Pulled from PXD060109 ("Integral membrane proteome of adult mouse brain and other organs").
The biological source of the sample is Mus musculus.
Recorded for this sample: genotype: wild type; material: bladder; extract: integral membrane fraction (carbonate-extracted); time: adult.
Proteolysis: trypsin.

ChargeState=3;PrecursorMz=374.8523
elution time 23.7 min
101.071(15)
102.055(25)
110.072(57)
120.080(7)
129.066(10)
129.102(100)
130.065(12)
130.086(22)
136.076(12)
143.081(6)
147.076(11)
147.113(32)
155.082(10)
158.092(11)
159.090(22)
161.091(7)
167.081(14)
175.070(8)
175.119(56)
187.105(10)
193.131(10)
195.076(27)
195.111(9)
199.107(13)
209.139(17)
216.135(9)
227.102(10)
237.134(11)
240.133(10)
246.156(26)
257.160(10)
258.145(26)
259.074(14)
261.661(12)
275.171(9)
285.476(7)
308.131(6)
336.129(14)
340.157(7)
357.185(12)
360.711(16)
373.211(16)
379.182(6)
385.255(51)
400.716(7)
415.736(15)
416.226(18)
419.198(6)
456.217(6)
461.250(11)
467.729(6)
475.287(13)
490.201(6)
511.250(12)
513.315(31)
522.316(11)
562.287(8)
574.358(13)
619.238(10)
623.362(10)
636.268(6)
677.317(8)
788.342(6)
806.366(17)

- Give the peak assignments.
  Imm-Q: 101.071
Imm-E: 102.055
y(1)-18: 129.102
y(1)-17: 130.086
y(1): 147.113
Imm-W: 159.090
a(2): 161.091
y(2)-18: 257.160
y(2)-17: 258.145
y(2): 275.171
y(3): 461.250
y(7)(2+): 467.729
y(8)(2+): 511.250
y(5): 677.317
y(6): 806.366

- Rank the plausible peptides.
  TSKEDTWQK
Assignment confidence: secure

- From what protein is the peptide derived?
  Chymase (Cma1, P21844), residues 82 to 90.